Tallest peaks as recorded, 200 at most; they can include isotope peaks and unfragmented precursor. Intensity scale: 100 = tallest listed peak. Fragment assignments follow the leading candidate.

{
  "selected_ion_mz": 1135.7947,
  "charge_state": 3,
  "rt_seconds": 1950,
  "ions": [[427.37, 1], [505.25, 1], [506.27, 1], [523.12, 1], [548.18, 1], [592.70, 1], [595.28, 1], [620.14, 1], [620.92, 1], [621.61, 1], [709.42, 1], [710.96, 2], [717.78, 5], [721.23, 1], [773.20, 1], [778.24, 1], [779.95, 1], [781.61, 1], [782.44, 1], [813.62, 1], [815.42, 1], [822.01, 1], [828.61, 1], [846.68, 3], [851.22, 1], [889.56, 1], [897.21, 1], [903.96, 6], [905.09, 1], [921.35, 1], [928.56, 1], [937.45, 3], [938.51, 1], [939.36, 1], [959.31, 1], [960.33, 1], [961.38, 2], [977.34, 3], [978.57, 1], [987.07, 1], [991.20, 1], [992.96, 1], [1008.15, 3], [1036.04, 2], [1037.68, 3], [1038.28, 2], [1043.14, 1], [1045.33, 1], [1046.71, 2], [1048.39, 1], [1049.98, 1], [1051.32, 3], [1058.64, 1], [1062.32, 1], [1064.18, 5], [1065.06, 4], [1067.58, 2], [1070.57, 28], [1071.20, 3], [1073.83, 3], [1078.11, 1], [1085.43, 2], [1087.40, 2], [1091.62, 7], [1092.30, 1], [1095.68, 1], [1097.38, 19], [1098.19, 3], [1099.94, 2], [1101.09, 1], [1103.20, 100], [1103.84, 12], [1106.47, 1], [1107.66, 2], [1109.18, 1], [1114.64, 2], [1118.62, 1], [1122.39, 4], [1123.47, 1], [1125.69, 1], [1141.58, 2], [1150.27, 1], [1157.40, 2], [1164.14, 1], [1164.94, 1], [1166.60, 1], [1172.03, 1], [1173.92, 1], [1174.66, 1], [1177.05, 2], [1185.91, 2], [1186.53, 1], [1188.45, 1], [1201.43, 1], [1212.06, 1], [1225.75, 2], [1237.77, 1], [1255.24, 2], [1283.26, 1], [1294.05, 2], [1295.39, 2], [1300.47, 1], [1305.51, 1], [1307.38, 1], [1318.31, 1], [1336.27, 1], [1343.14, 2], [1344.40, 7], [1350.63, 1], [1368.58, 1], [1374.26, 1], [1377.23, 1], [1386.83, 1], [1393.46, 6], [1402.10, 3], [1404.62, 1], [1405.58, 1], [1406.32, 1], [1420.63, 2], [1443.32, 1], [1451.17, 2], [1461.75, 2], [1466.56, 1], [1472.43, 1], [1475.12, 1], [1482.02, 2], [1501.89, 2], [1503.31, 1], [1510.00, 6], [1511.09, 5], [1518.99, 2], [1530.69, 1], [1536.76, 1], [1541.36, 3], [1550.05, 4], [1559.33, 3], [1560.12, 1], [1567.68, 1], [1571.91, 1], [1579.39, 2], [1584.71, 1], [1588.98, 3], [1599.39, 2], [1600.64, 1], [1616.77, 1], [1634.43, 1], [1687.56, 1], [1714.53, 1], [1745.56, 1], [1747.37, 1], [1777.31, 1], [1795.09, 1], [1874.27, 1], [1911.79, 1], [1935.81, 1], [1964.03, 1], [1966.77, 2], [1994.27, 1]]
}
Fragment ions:
y9	977.34
y16^2	903.96
b8	937.45
b24^2	1451.17
b26^2	1559.33
y18-H2O^2	1036.04
y19-H2O^2	1099.94
b10-H3PO4	1091.62
b19-H3PO4^2	1122.39
b24-H3PO4^2	1402.10
b26-H3PO4^2	1510.00
b26-H2O^2	1550.05
prec-H3PO4^3	1103.20
b8+i	938.51
Top hit: TKEYVSNDAT(+79.97)QS(+79.97)DDEEKLQSQQTDTDGGR
Est. probability: 95%
Modified residues: phosphorylation on T10 and phosphorylation on S12 | Error: +1.7 ppm | Share of listed intensity explained: 37% | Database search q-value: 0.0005 | Taxon: Mus musculus | Precursor neutral mass: 3404.362 Da | Residues the ladder does not order: T1-D8, A9-D13, D14-S20, Q21-D24, T25-D26, G27-R29

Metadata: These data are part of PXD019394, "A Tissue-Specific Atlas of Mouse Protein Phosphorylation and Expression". Organism of origin: Mus musculus. Sample details: run type: fraction series; material: testis; extract: phosphopeptides, SCX-IMAC enrichment; fraction: 10. The proteins underwent trypsin digestion. The instrument in this experiment was LTQ Orbitrap; ions were fragmented by CID. Expect fragment mass errors of up to 0.5 m/z.